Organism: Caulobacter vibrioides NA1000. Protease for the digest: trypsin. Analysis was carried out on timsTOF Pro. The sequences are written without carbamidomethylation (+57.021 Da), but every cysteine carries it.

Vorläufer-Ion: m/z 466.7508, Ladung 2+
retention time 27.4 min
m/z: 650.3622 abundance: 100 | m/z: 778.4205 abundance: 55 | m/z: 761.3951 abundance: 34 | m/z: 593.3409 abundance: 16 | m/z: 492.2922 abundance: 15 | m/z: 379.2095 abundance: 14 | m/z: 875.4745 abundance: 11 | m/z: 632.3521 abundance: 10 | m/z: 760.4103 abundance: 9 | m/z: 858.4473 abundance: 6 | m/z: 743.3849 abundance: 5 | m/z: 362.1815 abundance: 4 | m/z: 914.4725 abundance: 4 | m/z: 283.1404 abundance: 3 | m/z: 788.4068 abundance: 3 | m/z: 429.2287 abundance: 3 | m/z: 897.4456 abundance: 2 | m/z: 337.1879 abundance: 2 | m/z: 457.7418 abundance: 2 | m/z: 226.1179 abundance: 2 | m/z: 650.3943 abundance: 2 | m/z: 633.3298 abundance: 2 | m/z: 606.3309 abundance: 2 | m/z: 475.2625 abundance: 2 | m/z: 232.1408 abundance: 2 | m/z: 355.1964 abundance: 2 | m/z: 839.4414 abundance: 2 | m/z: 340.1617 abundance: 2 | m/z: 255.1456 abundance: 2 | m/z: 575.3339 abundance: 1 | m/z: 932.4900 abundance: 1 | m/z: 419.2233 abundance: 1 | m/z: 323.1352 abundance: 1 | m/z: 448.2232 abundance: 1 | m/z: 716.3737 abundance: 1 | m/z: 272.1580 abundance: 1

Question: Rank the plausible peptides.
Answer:
1. GPQGTLFGR - 99%

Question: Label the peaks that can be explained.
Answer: 232.14 is y2, 379.21 is y3, 492.29 is y4, 593.34 is y5, 650.36 is y6, 778.42 is y7, 875.47 is y8, 283.14 is b3, 340.16 is b4, 362.18 is y3-NH3, 475.26 is y4-NH3, 575.33 is y5-H2O, 632.35 is y6-H2O, 633.33 is y6-NH3, 760.41 is y7-H2O, 761.40 is y7-NH3, 858.45 is y8-NH3, 323.14 is b4-NH3, 255.15 is a3, 457.74 is precursor-H2O++, 932.49 is precursor, 226.12 is int. PQ